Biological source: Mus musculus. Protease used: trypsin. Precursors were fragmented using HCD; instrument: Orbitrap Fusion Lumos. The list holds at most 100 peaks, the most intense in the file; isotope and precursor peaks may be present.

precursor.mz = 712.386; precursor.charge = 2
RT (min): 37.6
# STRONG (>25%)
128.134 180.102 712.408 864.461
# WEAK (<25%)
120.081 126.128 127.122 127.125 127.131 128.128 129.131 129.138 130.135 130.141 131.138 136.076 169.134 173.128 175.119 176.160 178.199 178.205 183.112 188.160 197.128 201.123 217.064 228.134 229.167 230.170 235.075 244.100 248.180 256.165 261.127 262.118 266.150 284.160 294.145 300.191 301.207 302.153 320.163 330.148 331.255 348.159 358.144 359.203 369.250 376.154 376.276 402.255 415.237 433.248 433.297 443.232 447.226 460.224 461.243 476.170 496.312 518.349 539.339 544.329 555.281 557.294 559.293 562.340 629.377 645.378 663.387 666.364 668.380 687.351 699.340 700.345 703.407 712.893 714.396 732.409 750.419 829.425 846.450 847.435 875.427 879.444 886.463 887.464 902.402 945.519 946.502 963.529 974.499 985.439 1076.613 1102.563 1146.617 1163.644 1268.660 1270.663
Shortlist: {"LM(+15.99)SLVNSTEGK(+229.16)": "99%"}
Formula: C57[13C]4H107N14[15N]O21S
Monoisotopic mass: 1422.7591 Da
Intensity explained: 66%
Cleavages seen: 9 of 10
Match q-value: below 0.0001
Taxon: Mus musculus
Precursor neutral mass: 1422.757 Da
Residues the ladder does not order: L1-M2
Interpreted peaks:
m/z 376.276: y1
m/z 433.297: y2
m/z 562.340: y3
m/z 663.387: y4
m/z 750.419: y5
m/z 864.461: y6
m/z 963.529: y7
m/z 1076.613: y8
m/z 1163.644: y9
m/z 261.127: b2
m/z 348.159: b3
m/z 461.243: b4
m/z 544.329: y3-H2O
m/z 645.378: y4-H2O
m/z 732.409: y5-H2O
m/z 846.450: y6-H2O
m/z 847.435: y6-NH3
m/z 945.519: y7-H2O
m/z 946.502: y7-NH3
m/z 1146.617: y9-NH3
m/z 197.128: b2-CH4SO
m/z 284.160: b3-CH4SO
m/z 330.148: b3-H2O
m/z 443.232: b4-H2O
m/z 496.312: b5-CH4SO
m/z 320.163: a3
m/z 433.248: a4
m/z 173.128: int(SL-CO)
m/z 183.112: int(SL-H2O)
m/z 201.123: int(SL)
m/z 217.064: int(M(+15.99)S-H2O)
m/z 235.075: int(M(+15.99)S)
m/z 300.191: int(SLV)
m/z 447.226: int(M(+15.99)SLV)
m/z 230.170: cleaved tag
m/z 126.128: reporter ion
m/z 127.122: reporter ion
m/z 127.125: reporter ion
m/z 127.131: reporter ion
m/z 128.128: reporter ion
m/z 128.134: reporter ion
m/z 129.131: reporter ion
m/z 129.138: reporter ion
m/z 130.135: reporter ion
m/z 130.141: reporter ion
m/z 131.138: reporter ion